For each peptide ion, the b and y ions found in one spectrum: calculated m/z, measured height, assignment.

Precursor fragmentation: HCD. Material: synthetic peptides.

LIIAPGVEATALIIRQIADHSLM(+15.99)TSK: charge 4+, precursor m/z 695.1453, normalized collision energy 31
147.113 10 y1+
227.175 467 b2+
234.145 6 y2+
335.193 11 y3+
340.259 181 b3+
410.205 14 y7++
411.297 61 b4+
467.719 4 y8++
482.228 6 y4+
503.237 2 y9++
581.326 3 y15+++
595.312 8 y5+
638.687 4 y17+++
662.366 4 y18+++
682.344 13 y6+
701.859 8 y12++
705.381 16 y19+++
738.403 22 y20+++
757.411 33 y21+++
758.401 31 y13++
789.762 999 y22+++
813.441 185 y23+++
814.943 25 y14++
819.403 33 y7+
851.135 10 y24+++
871.485 29 y15++
907.004 27 y16++
934.430 4 y8+
957.527 52 y17++
993.046 56 y18++
1005.467 11 y9+
1057.567 82 y19++
1107.102 19 y20++
1135.612 49 y21++
1184.139 42 y22++
1219.657 5 y23++

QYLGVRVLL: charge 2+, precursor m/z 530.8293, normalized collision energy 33
132.102 83 y1+
245.186 53 y2+
292.129 98 b2+
344.254 2 y3+
359.206 8 b6++
385.268 11 y7++
405.213 49 b3+
408.740 10 b7++
462.235 3 b4+
465.282 94 b8++
500.355 194 y4+
599.424 108 y5+
656.445 999 y6+
717.404 10 b6+
769.529 867 y7+
816.473 16 b7+
929.557 10 b8+
932.593 114 y8+

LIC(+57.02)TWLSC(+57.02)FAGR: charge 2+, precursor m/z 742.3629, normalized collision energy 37
175.119 185 y1+
227.175 296 b2+
232.140 123 y2+
303.178 119 y3+
387.206 125 b3+
450.246 120 y4+
488.254 20 b4+
610.277 221 y5+
697.309 999 y6+
810.393 916 y7+
996.472 740 y8+
1097.520 600 y9+
1257.550 736 y10+

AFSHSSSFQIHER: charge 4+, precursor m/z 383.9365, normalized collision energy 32
175.119 421 y1+
219.113 66 b2+
221.114 246 y3++
277.656 41 y4++
304.162 320 y2+
409.867 99 y10+++
415.219 94 y6++
438.878 109 y11+++
441.220 999 y3+
458.735 79 y7++
502.251 88 y8++
545.767 82 y9++
554.305 781 y4+
614.297 33 y10++
682.363 343 y5+
829.432 132 y6+
916.464 132 y7+
1003.496 73 y8+
1090.528 72 y9+

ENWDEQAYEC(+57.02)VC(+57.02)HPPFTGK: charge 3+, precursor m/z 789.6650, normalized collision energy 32
147.113 116 y1+
204.134 93 y2+
244.093 189 b2+
305.182 139 y3+
549.303 151 y5+
601.776 141 y10++
646.356 999 y6+
666.297 105 y11++
747.829 200 y12++
783.347 202 y13++
847.377 39 y14++
911.898 40 y15++
943.445 162 y8+
969.411 51 y16++
1042.514 85 y9+
1202.545 165 y10+
1331.587 127 y11+
1494.650 54 y12+
1565.688 39 y13+